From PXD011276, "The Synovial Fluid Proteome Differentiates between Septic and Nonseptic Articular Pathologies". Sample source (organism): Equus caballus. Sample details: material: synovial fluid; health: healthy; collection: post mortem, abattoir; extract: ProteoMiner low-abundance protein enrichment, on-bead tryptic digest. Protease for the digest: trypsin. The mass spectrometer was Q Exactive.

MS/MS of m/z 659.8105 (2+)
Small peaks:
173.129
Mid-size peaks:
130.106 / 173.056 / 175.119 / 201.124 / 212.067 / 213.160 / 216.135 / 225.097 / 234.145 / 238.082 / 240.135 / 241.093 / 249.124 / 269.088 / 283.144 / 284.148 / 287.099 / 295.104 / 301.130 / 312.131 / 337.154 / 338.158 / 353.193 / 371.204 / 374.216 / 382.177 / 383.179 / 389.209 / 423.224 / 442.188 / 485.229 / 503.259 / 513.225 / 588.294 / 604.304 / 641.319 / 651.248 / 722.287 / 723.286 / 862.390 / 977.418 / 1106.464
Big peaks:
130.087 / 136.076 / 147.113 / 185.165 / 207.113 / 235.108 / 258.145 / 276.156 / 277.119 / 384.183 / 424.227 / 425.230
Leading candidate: LVEDEETEAQR
Posterior probability: 90%
Modifications: none | Chemical formula: C53H87N15O24 | Monoisotopic mass: 1317.6048 Da | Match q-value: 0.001 | Source protein: Chordin like 2 (CHRDL2, A0A3Q2I865) | Protein positions: 371-381
Annotation:
y1+	175.119
y3+	374.216
y4+	503.259
y5+	604.304
y7+	862.390
y8+	977.418
y9+	1106.464
b2+	213.160
a2+	185.165